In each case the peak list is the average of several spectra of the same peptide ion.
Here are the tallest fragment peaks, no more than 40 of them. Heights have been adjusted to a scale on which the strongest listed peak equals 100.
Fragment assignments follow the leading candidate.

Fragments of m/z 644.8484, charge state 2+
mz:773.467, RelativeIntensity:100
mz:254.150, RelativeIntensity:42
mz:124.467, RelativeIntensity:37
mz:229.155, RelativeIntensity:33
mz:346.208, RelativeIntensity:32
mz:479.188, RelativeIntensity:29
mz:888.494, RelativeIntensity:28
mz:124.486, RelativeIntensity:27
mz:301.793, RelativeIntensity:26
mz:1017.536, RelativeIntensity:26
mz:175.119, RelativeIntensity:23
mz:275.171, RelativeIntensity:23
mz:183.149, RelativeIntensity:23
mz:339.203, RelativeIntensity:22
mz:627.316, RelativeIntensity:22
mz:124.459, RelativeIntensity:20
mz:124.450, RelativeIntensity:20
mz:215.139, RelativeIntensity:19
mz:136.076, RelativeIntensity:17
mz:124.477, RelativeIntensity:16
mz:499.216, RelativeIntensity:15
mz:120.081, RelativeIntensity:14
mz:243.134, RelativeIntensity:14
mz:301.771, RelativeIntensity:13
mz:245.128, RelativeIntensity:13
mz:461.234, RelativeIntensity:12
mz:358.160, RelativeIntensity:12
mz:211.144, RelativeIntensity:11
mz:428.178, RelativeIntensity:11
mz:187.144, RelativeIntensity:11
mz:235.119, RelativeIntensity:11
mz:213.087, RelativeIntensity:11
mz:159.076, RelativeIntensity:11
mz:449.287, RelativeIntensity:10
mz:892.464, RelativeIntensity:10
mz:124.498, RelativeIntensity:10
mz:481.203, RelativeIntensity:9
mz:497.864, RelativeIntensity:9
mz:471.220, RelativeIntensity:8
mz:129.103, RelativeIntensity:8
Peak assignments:
* 175.119 = y1 +R
* 449.287 = y3 +FI(me)
* 773.467 = y6 +PNL
* 888.494 = y7 +D
* 1017.536 = y8 +E
* 159.076 = b2 +GT
* 254.150 = b3-18
* 358.160 = internal LED
* 120.081 = imm. F
Shortlist:
1. GTLEDPNLFI(me)R 99%
Modifications: methylation on I10
Molecular formula: C58H93N15O18
Monoisotopic mass: 1287.6823 Da
Intensity explained: 33%
Cleavages seen: 6 of 10
Protein's organism: Escherichia coli

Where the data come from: Organism(s): Escherichia coli. MS/MS fragmentation: HCD.